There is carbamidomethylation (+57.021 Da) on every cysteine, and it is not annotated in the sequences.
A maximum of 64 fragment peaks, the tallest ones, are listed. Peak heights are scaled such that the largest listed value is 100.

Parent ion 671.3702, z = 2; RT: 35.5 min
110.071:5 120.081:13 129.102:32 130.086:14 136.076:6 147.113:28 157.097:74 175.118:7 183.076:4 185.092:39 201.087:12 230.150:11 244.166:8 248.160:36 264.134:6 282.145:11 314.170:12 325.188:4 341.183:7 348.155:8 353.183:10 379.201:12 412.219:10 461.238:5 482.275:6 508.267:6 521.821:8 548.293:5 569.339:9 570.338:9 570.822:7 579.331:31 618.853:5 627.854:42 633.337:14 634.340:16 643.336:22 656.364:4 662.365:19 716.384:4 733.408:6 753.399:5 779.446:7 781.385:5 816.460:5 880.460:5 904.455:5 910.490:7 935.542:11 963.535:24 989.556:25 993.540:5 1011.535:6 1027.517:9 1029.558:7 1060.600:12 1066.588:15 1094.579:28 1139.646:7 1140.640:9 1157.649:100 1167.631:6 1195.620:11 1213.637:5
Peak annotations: 147.113 (y1), 248.160 (y2), 379.201 (y3), 989.556 (y8), 1060.600 (y9), 1157.649 (y10), 579.331 (y10++), 627.854 (y11++), 185.092 (b2), 282.145 (b3), 353.183 (b4), 753.399 (b7), 963.535 (b9), 482.275 (b9++), 1094.579 (b10), 1195.620 (b11), 129.102 (y1-H2O), 130.086 (y1-NH3), 230.150 (y2-H2O), 1139.646 (y10-H2O), 570.822 (y10-NH3++), 618.853 (y11-H2O++), 264.134 (b3-H2O), 157.097 (a2), 325.188 (a4), 935.542 (a9), 1066.588 (a10), 1167.631 (a11), 662.365 (p-H2O++), 120.081 (imm. F), 1140.640 (y10-H2O M+1)
Candidate: SPPAPRFPLMTK (very high)
Mods: none
Formula: C62H100N16O15S
Explained intensity: 72%
Precursor neutral mass: 1340.726 Da
Stretches of unproven order: P5-F7, P8-L9

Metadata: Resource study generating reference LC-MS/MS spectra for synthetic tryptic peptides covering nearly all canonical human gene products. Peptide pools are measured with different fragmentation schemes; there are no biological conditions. The sample: run type: standard. MS2 fragmentation method: HCD. Source: synthetic peptides.